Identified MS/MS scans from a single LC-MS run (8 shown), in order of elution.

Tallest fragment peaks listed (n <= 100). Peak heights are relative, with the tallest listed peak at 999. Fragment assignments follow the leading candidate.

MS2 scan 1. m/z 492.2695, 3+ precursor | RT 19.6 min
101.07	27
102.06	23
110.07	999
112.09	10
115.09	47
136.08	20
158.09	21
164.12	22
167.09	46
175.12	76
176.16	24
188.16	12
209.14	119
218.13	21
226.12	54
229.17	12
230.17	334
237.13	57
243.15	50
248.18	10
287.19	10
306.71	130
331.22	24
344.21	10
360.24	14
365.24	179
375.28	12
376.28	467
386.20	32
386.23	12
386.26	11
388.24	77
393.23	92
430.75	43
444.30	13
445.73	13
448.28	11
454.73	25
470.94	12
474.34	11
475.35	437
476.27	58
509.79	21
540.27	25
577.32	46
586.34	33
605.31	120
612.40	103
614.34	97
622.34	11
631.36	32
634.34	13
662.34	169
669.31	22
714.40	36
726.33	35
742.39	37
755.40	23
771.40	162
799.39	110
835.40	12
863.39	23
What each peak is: 102.06: imm(E), 110.07: imm(H), 136.08: imm(Y), 209.14: internal HV-CO, 230.17: intact tag, 237.13: internal HV, 306.71: y3(2+), 365.24: a1, 376.28: y1, 393.23: b1, 470.94: prec-CH4SO(3+), 475.35: y2, 476.27: b2-CH4SO, 540.27: b2, 605.31: b3-CH4SO, 612.40: y3, 662.34: b4-CH4SO, 669.31: b3, 726.33: b4, 799.39: b5-CH4SO, 835.40: a5, 863.39: b5
Best match: [TMT6plex]-YM[Oxidation]EGHHVK[TMT6plex]
P(correct): 99%
Also possible: none close
Chemical formula: C60[13C]8H105N15[15N]2O17S
Calculated mass: 1473.7804 Da
Taxon: Mus musculus

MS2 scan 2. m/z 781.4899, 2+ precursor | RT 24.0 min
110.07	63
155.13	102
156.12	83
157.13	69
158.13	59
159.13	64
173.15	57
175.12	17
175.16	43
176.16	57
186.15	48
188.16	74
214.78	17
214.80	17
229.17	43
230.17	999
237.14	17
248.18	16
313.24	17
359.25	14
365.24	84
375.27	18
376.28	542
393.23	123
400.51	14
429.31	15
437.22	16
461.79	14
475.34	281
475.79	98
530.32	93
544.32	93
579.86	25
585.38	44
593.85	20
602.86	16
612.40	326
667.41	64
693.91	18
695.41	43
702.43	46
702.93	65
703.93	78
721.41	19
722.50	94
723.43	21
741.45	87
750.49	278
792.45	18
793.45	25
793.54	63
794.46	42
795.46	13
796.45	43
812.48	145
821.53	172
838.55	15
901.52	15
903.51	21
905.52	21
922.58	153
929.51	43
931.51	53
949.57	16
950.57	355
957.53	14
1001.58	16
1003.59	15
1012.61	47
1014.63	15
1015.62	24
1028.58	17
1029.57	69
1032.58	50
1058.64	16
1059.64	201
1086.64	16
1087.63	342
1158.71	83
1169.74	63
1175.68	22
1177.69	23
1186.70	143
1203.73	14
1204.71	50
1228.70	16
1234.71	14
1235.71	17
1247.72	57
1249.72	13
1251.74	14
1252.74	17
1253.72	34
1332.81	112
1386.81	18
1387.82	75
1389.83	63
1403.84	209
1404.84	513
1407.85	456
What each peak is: 110.07: imm(H), 230.17: intact tag, 237.14: internal HV, 359.25: y1-NH3, 365.24: a1, 376.28: y1, 393.23: b1, 429.31: internal K[TMT6plex]A, 437.22: internal AEHV, 475.34: y2, 475.79: b4(2+), 544.32: b5(2+), 585.38: y6(2+), 593.85: b6(2+), 612.40: y3, 695.41: internal K[TMT6plex]AEH, 722.50: a2, 723.43: y4-H2O, 741.45: y4, 750.49: b2, 793.54: a3, 795.46: y5-NH3, 812.48: y5, 821.53: b3, 922.58: a4, 950.57: b4, 1059.64: a5, 1087.63: b5, 1158.71: a6, 1169.74: y6, 1186.70: b6
Best match: [TMT6plex]-YK[TMT6plex]AEHVK[TMT6plex]
P(correct): 99%
Also possible: none close
Chemical formula: C64[13C]12H123N14[15N]3O17
Calculated mass: 1560.9596 Da
Taxon: Mus musculus

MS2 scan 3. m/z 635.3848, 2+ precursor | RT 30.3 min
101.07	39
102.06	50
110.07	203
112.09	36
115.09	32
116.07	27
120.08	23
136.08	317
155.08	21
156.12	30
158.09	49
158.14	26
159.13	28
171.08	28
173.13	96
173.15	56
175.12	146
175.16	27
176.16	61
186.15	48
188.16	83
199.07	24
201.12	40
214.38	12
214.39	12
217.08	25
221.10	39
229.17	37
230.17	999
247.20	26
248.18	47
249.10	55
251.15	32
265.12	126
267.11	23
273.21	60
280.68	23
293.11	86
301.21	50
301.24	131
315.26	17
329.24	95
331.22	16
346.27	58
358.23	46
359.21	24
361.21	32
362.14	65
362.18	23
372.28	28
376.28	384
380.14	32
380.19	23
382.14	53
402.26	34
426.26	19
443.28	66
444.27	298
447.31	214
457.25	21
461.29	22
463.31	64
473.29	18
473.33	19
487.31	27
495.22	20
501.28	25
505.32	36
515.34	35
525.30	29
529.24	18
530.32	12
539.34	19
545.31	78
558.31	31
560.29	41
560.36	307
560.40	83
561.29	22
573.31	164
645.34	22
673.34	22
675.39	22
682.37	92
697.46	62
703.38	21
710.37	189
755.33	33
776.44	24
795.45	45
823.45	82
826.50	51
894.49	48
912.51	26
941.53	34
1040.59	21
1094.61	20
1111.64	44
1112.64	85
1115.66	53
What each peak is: 102.06: imm(E), 110.07: imm(H), 230.17: intact tag, 301.24: a1, 329.24: b1, 362.18: internal EHL-H2O, 376.28: y1, 380.19: internal EHL, 382.14: internal DEH, 426.26: b2-H2O, 444.27: b2, 447.31: y2, 495.22: internal DEHL, 545.31: a3, 560.40: y3, 573.31: b3, 682.37: a4, 697.46: y4, 710.37: b4, 795.45: a5, 823.45: b5, 826.50: y5, 894.49: b6, 941.53: y6
Best match: [TMT6plex]-VDEHLAK[TMT6plex]
P(correct): 99%
Also possible: none close
Chemical formula: C51[13C]8H98N12[15N]2O16
Calculated mass: 1268.7494 Da
Taxon: Mus musculus

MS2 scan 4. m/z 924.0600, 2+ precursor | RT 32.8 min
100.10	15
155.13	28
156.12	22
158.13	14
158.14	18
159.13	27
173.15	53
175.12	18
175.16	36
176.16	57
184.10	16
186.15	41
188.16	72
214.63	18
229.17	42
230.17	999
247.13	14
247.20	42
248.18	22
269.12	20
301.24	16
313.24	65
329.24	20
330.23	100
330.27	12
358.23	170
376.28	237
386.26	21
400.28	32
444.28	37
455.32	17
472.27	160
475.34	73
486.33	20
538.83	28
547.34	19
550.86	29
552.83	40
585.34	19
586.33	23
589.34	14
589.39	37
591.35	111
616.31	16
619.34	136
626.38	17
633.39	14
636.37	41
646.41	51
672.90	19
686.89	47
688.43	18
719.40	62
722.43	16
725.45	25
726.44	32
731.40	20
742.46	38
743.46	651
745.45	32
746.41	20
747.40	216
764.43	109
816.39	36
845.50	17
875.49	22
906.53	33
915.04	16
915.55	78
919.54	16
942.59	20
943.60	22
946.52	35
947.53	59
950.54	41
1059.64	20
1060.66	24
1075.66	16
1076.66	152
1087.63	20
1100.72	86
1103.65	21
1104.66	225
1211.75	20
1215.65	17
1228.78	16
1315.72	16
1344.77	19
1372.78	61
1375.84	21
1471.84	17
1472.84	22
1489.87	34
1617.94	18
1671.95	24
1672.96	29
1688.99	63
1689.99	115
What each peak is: 230.17: intact tag, 269.12: internal PGN, 330.23: a1, 358.23: b1, 376.28: y1, 444.28: a2, 455.32: internal K[TMT6plex]P, 472.27: b2, 475.34: y2, 486.33: internal QK[TMT6plex], 550.86: y6(2+), 552.83: b5(2+), 589.39: y3, 591.35: a3, 619.34: b3, 626.38: internal K[TMT6plex]PGN, 633.39: internal FQK[TMT6plex], 646.41: y4, 686.89: b8(2+), 688.43: y8(2+), 726.44: y5-NH3, 743.46: y5, 745.45: y9(2+), 747.40: b4, 915.55: prec-NH3(2+), 1076.66: a5, 1087.63: b5-NH3, 1100.72: y6, 1104.66: b5, 1211.75: y7-NH3, 1228.78: y7, 1344.77: a8, 1372.78: b8, 1375.84: y8, 1471.84: b9, 1472.84: b9 isotope
Best match: [TMT6plex]-QNFQK[TMT6plex]PGNVK[TMT6plex]
P(correct): 99%
Also possible: none close
Chemical formula: C75[13C]12H142N19[15N]3O21
Calculated mass: 1846.1034 Da
Taxon: Mus musculus

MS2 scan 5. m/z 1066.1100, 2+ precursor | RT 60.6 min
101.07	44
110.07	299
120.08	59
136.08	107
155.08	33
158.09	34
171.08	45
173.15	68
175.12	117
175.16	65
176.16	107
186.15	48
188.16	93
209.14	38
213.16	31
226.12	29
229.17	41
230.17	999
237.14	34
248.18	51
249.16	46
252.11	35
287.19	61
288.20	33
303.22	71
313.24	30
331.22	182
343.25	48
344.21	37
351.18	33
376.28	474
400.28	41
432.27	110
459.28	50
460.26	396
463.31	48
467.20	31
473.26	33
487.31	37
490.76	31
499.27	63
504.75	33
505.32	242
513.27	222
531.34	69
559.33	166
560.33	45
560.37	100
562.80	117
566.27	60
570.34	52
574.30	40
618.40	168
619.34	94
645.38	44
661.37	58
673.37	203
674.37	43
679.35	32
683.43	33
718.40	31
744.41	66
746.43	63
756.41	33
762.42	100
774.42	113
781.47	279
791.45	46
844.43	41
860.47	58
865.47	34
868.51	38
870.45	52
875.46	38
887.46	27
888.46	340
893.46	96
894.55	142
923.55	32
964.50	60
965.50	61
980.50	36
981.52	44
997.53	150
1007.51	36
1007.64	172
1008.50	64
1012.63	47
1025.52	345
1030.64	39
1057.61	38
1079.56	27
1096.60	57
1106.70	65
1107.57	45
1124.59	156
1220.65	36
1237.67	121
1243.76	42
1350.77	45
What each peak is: 110.07: imm(H), 136.08: imm(Y), 209.14: internal HV-CO, 213.16: internal VL, 230.17: intact tag, 237.14: internal HV, 252.11: internal NH, 303.22: a1, 331.22: b1, 351.18: internal NHV, 376.28: y1, 432.27: a2, 460.26: b2, 463.31: internal HVLI, 467.20: internal NTNH, 487.31: y2-H2O, 504.75: b7-NH3(2+), 505.32: y2, 513.27: b7(2+), 531.34: a3, 559.33: b3, 562.80: b8(2+), 618.40: y3, 619.34: b9(2+), 645.38: a4, 673.37: b4, 746.43: a5, 756.41: b5-H2O, 774.42: b5, 781.47: y4, 860.47: a6, 870.45: b6-H2O, 888.46: b6, 894.55: y5, 997.53: a7, 1007.51: b7-H2O, 1007.64: y6, 1008.50: b7-NH3, 1025.52: b7, 1057.61: prec-NH3(2+), 1096.60: a8, 1106.70: y7, 1107.57: b8-NH3, 1124.59: b8, 1220.65: b9-NH3, 1237.67: b9, 1243.76: y8, 1350.77: b10
Best match: [TMT6plex]-TEVNTNHVLIYIEK[TMT6plex]
P(correct): 90%
Also possible: none close
Chemical formula: C91[13C]8H161N21[15N]2O28
Calculated mass: 2130.2090 Da
Taxon: Mus musculus

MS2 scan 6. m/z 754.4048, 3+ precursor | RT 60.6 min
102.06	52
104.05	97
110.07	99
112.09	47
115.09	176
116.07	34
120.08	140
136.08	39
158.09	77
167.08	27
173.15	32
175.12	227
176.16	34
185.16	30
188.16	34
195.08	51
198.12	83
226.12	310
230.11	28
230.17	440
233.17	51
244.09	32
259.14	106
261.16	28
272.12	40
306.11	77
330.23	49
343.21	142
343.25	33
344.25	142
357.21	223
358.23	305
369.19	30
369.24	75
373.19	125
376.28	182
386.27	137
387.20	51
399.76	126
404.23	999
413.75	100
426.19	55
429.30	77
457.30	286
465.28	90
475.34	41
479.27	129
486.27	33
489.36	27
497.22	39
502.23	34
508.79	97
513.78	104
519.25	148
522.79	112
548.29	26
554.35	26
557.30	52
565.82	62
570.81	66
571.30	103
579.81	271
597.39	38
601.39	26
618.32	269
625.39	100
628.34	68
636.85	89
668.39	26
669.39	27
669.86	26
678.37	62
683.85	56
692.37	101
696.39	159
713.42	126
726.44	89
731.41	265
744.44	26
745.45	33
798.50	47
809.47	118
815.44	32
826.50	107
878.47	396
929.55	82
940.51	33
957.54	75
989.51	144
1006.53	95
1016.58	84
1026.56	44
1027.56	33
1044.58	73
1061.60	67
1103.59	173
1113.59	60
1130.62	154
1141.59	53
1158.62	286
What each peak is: 102.06: imm(E), 104.05: imm(M), 112.09: imm(R-NH3), 120.08: imm(F), 158.09: y1-NH3, 175.12: y1, 198.12: internal PQ-CO, 226.12: internal PQ, 230.11: internal GAT, 230.17: intact tag, 233.17: internal FI-CO, 244.09: internal DGA, 259.14: y2-NH3, 261.16: internal FI, 272.12: internal VDG, 357.21: b4(2+), 373.19: internal PQF, 386.27: b1, 387.20: y4-NH3, 404.23: y4, 413.75: b5(2+), 479.27: b6(2+), 486.27: internal PQFI, 502.23: y5-NH3, 513.78: b7-H2O(2+), 519.25: y5, 522.79: b7(2+), 570.81: b8-H2O(2+), 571.30: b8-NH3(2+), 579.81: b8(2+), 618.32: y6, 628.34: b9(2+), 683.85: b10-NH3(2+), 692.37: b10(2+), 696.39: b4-NH3, 713.42: b4, 731.41: y7, 798.50: a5, 809.47: b5-NH3, 826.50: b5, 878.47: y8, 929.55: a6, 940.51: b6-NH3, 957.54: b6, 989.51: y9-NH3, 1006.53: y9, 1016.58: a7, 1026.56: b7-H2O, 1027.56: b7-NH3, 1044.58: b7, 1103.59: y10, 1130.62: a8, 1141.59: b8-NH3, 1158.62: b8
Best match: [TMT6plex]-RPTELMSNPQFIVDGATR
P(correct): 99%
Also possible: none close
Chemical formula: C95[13C]4H162N27[15N]O30S
Calculated mass: 2260.1837 Da
Taxon: Mus musculus

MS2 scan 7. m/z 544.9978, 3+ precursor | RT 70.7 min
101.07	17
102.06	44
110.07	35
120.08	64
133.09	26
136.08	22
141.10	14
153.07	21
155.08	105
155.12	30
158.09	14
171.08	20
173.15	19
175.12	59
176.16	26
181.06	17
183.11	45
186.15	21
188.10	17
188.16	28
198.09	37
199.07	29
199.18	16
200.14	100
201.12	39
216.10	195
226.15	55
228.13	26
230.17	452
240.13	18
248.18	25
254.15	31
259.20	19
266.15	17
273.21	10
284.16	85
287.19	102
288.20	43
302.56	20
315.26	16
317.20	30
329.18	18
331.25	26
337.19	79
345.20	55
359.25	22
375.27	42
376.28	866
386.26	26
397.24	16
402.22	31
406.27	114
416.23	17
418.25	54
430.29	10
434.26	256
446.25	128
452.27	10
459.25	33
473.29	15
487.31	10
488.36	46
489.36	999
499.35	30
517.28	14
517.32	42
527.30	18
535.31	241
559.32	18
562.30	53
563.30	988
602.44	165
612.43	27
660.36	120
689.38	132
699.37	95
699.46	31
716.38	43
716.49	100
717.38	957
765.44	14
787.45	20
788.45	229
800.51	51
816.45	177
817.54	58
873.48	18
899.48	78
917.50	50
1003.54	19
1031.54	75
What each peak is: 102.06: imm(E), 120.08: imm(F), 155.08: internal PG, 183.11: internal VT-H2O, 188.10: internal TN-CO, 198.09: internal TN-H2O, 200.14: internal NI-CO, 201.12: internal VT, 216.10: internal TN, 228.13: internal NI, 230.17: intact tag, 254.15: internal PGV, 259.20: a1, 287.19: b1, 329.18: internal TNI, 359.25: y1-NH3, 376.28: y1, 406.27: a2, 434.26: b2, 489.36: y2, 535.31: a3, 563.30: b3, 602.44: y3, 660.36: b4, 689.38: a5, 699.37: b5-H2O, 699.46: y4-NH3, 716.49: y4, 717.38: b5, 788.45: a6, 800.51: y5-NH3, 816.45: b6, 817.54: y5, 899.48: b7-H2O, 917.50: b7, 1003.54: a8, 1031.54: b8
Best match: [TMT6plex]-GFEPGVTNILK[TMT6plex]
P(correct): 99%
Also possible: none close
Chemical formula: C70[13C]8H127N15[15N]2O20
Calculated mass: 1631.9652 Da
Taxon: Mus musculus

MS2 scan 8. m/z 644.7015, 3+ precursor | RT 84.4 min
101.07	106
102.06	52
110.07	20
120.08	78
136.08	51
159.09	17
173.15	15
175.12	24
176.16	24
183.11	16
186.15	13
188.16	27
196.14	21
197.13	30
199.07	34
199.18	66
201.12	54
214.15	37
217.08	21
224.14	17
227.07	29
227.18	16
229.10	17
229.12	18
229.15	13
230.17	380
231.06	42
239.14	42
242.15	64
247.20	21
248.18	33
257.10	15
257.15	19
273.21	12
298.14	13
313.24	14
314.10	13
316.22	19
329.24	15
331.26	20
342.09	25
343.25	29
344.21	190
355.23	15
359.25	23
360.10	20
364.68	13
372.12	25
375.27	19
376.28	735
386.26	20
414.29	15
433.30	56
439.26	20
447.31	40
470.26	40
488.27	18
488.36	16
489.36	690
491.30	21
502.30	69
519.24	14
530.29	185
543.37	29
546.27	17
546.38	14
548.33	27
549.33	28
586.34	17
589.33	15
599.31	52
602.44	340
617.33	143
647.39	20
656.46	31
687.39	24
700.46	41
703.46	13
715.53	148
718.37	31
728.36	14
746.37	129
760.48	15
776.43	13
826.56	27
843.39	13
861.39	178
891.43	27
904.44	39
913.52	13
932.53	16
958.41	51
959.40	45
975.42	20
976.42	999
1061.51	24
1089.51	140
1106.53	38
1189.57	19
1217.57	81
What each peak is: 101.07: imm(Q), 102.06: imm(E), 159.09: imm(W), 199.07: internal SE-H2O, 199.18: internal LL-CO, 201.12: internal DL-CO, 214.15: internal LQ-CO, 217.08: internal SE, 227.18: internal LL, 229.12: internal DL, 230.17: intact tag, 231.06: internal DD, 242.15: internal LQ, 316.22: a1, 342.09: internal EDD-H2O, 344.21: b1, 355.23: internal LQL, 359.25: y1-NH3, 360.10: internal EDD, 376.28: y1, 489.36: y2, 502.30: a2, 530.29: b2, 589.33: a3, 599.31: b3-H2O, 602.44: y3, 617.33: b3, 715.53: y4, 718.37: a4, 728.36: b4-H2O, 746.37: b4, 826.56: y5-NH3, 843.39: b5-H2O, 861.39: b5, 958.41: b6-H2O, 959.40: b6-NH3, 976.42: b6, 1061.51: a7, 1089.51: b7, 1189.57: a8, 1217.57: b8
Best match: [TMT6plex]-NWSEDDLQLLIK[TMT6plex]
P(correct): 99%
Also possible: none close
Chemical formula: C82[13C]8H144N18[15N]2O26
Calculated mass: 1931.0770 Da
Taxon: Mus musculus

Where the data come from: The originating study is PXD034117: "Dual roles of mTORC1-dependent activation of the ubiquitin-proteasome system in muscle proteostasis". The sample was prepared from Mus musculus. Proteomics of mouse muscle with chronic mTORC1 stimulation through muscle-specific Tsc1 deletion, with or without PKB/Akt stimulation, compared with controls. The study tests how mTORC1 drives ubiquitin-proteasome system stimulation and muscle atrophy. Recorded for this sample: material: skeletal muscle. The peptides come from proteins digested with trypsin. MS/MS acquired on Q Exactive HF.